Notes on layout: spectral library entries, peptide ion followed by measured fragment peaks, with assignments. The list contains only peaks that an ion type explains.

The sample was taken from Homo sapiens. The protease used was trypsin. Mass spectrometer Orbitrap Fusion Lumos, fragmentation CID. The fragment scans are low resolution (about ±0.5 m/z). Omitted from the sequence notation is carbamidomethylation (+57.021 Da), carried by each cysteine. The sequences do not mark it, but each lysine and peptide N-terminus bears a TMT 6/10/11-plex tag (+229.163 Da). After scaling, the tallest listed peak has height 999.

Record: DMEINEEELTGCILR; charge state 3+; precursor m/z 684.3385
288.2 117 y2+
481.5 161 y8++
546.0 449 y9++ or b7++
561.4 274 y4+
601.5 144 b8-H2O++ or y10-H2O++
610.6 927 y10++ or b8++
618.4 999 y5+
619.4 483 y5+ iso1
666.7 374 b9++
667.4 615 y11++
717.3 347 b10++
719.4 683 y6+
720.4 362 y6+ iso1
737.2 718 b11-H2O++
826.2 125 b12++
832.5 307 y7+ or b5+
961.5 214 b6+ or y8+
ID confidence: 99%

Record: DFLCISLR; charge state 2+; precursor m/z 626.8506
345.2 554 b1+
492.3 348 b2+
577.3 460 a3+
618.0 999 precursor-H2O++
648.2 367 y5+
743.4 188 y6-H2O+
761.5 288 y6+
765.4 711 b4+
878.5 695 b5+
908.6 923 y7+
947.5 267 b6-H2O+
965.6 659 b6+
1060.6 340 b7-H2O+
1078.6 235 b7+
ID confidence: 99%